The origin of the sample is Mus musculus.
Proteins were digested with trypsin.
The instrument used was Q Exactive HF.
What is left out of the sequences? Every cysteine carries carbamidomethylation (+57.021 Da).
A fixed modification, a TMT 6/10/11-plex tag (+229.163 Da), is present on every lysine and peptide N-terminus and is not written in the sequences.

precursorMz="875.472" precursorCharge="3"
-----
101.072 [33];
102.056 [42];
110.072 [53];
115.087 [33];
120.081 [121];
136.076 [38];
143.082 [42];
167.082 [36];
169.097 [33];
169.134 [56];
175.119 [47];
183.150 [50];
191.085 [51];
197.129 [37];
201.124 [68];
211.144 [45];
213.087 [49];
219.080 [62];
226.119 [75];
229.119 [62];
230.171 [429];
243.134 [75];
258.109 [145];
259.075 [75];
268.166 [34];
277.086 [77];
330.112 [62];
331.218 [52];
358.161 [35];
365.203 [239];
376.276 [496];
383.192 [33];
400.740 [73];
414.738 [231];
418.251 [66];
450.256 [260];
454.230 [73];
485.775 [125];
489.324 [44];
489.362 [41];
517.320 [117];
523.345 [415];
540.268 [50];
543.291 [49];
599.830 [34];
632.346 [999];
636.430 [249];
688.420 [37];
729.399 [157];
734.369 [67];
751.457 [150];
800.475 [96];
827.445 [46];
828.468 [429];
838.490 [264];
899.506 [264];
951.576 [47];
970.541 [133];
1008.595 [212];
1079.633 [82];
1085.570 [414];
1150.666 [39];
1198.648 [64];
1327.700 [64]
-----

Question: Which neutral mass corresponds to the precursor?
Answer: Mass (neutral) 2623.394 Da, computed as (m/z − 1.00728) × 3.

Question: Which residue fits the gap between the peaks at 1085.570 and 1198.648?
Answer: Gap: 113.078 | Match: leucine or isoleucine (L/I) | Residue mass: 113.084

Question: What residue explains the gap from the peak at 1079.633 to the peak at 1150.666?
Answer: The gap amounts to 71.033; the matching residue is alanine (A) at residue mass 71.037.

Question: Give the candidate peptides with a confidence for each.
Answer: TSVDPVAADLEM(ox)AAGLSDIFK, probability 99%

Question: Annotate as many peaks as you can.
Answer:
102.056	imm E
115.087	internal-AA-CO
120.081	imm F
143.082	internal-AA
169.134	internal-PV-CO
191.085	internal-M(ox)A-CO
197.129	internal-PV
201.124	internal-LS
213.087	internal-DP
219.080	internal-M(ox)A
229.119	internal-DL
230.171	cleaved tag
243.134	internal-LE
258.109	internal-AAD
259.075	internal-EM(ox)-H2O
268.166	internal-PVA
277.086	internal-EM(ox)
331.218	b(1)
358.161	internal-DLE
376.276	y(1)
383.192	internal-DPVA
418.251	b(2)
454.230	internal-PVAAD
489.324	a(3)
517.320	b(3)
523.345	y(2)
632.346	b(4)
636.430	y(3)
729.399	b(5)
751.457	y(4)
800.475	a(6)
828.468	b(6)
838.490	y(5)
899.506	b(7)
951.576	y(6)
970.541	b(8)
1008.595	y(7)
1079.633	y(8)
1085.570	b(9)
1150.666	y(9)
1198.648	b(10)
1327.700	b(11)

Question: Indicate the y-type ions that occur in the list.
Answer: y1, y2, y3, y4, y5, y6, y7, y8 and y9.

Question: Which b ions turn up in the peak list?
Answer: b1, b2, b3, b4, b5, b6, b7, b8, b9, b10 and b11.